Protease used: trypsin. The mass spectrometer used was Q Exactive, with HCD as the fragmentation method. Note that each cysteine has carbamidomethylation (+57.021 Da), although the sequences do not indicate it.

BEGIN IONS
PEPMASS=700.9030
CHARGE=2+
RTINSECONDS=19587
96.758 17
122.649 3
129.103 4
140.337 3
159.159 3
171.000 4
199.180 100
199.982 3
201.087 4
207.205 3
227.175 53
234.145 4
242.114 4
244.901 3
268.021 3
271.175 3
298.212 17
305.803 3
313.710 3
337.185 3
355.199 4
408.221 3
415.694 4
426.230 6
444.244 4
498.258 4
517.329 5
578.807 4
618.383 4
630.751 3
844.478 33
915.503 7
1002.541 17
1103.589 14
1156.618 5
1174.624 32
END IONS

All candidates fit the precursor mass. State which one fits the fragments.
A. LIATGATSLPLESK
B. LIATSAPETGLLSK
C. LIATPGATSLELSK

LIATSAPETGLLSK, option B.

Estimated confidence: high, 99%
Peak assignments:
  129.103 y1-H2O
  199.180 a2
  227.175 b2
  234.145 y2
  298.212 b3
  498.258 internal-PETGL
  517.329 y5
  578.807 y12-H2O²⁺
  618.383 y6
  844.478 y8
  915.503 y9
  1002.541 y10
  1103.589 y11
  1156.618 y12-H2O
  1174.624 y12